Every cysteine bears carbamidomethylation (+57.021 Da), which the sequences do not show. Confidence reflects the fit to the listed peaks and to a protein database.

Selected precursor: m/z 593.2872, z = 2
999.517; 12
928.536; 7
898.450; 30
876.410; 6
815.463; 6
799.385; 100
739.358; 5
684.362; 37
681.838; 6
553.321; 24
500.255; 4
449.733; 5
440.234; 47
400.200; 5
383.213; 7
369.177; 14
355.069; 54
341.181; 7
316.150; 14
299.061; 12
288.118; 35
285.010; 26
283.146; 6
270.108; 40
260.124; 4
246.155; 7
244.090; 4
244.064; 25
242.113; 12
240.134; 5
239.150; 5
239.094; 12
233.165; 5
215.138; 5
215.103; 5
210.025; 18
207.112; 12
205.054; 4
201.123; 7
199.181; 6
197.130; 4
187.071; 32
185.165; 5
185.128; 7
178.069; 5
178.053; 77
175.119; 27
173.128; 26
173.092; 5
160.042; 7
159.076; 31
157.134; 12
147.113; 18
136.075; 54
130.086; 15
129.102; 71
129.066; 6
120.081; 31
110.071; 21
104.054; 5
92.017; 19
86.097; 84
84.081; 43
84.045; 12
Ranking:
1. DATVDMLGHAR - very strong, 99%
Chemical formula: C48H80N16O17S
Precursor mass error: -0.8 ppm
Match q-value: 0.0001
Residues the ladder does not order: D1-A2
Ions assigned:
| m/z | ion |
|---|---|
| 86.097 | immonium L/I |
| 104.054 | immonium M |
| 110.071 | immonium H |
| 159.076 | a2+ |
| 173.092 | internal AT |
| 173.128 | internal TV-CO |
| 175.119 | y1+ |
| 187.071 | b2+ |
| 201.123 | internal TV |
| 215.103 | internal VD |
| 246.155 | y2+ |
| 260.124 | a3+ |
| 270.108 | b3-H2O+ |
| 288.118 | b3+ |
| 316.150 | internal TVD |
| 369.177 | b4-H2O+ |
| 383.213 | y3+ |
| 400.200 | y7++ |
| 440.234 | y4+ |
| 449.733 | y8++ |
| 500.255 | y9++ |
| 553.321 | y5+ |
| 684.362 | y6+ |
| 799.385 | y7+ |
| 898.450 | y8+ |
| 999.517 | y9+ |

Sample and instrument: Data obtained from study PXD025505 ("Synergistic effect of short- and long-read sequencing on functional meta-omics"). The study compares short-read, long-read and hybrid metagenomic assemblies for gene and protein prediction. For one human fecal sample from a healthy volunteer, metatranscriptomic and metaproteomic data were used to check the metagenome-based protein predictions. The single metaproteomic run is searched against the predicted protein databases. Conditions of this sample: organism: human gut metagenome; material: feces; clinical group: healthy; extract: protein fraction from sequential DNA/RNA/protein extraction, in-gel tryptic digest. Proteins were proteolysed with trypsin. Run on Q Exactive HF.